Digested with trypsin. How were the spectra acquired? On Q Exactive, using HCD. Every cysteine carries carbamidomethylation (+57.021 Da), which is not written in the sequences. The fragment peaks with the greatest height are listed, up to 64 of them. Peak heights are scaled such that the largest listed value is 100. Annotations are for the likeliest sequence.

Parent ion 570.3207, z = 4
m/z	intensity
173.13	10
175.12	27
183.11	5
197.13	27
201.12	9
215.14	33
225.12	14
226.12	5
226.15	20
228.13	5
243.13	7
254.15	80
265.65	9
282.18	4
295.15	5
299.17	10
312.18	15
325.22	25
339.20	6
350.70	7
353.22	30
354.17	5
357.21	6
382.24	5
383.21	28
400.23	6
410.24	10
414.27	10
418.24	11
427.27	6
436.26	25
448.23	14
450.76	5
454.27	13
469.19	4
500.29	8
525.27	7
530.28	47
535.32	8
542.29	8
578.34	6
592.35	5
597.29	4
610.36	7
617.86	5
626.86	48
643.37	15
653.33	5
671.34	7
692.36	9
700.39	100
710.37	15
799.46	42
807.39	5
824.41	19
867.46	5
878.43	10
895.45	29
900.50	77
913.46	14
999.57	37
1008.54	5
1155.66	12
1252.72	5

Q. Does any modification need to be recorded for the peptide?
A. Modifications to report: none.

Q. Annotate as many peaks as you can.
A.
- 175.12: y1+ +R
- 312.18: y2+ +H
- 383.21: y3+ +A
- 530.28: y4+ +F
- 265.65: y4++
- 643.37: y5+ +L
- 700.39: y6+ +G
- 350.70: y6++
- 799.46: y7+ +V
- 400.23: y7++
- 900.50: y8+ +T
- 450.76: y8++
- 999.57: y9+ +V
- 500.29: y9++
- 1155.66: y11+ +GV
- 578.34: y11++
- 1252.72: y12+ +P
- 626.86: y12++
- 418.24: y12+++
- 243.13: b2+ +EL
- 913.46: b8+
- 295.15: y2-NH3+
- 617.86: y12-H2O++
- 225.12: b2-H2O+
- 354.17: b3-H2O+
- 469.19: b4-H2O+
- 597.29: b5-H2O+
- 710.37: b6-H2O+
- 824.41: b7-H2O+
- 895.45: b8-H2O+
- 448.23: b8-H2O++
- 1008.54: b9-H2O+
- 215.14: a2+
- 173.13: int. VT-CO
- 183.11: int. VT-H2O
- 201.12: int. VT
- 228.13: int. IN
- 254.15: int. PGV
- 282.18: int. ALP
- 299.17: int. INA
- 339.20: int. ALPG
- 353.22: int. PGVV
- 357.21: int. DKI
- 427.27: int. KINA
- 454.27: int. PGVVT

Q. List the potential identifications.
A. ELEDKINALPGVVTVGLFAHR
Est. probability: 99%

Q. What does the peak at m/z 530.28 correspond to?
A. m/z: 530.28 | Ion: y4+ | Description: the last 4 residues (FAHR), charge 1+

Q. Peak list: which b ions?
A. b2 and b8.

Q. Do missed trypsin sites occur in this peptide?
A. The missed-cleavage count is 1, with no cut after K5.

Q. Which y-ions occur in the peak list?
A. y1, y2, y3, y4, y5, y6, y7, y8, y9, y11 and y12.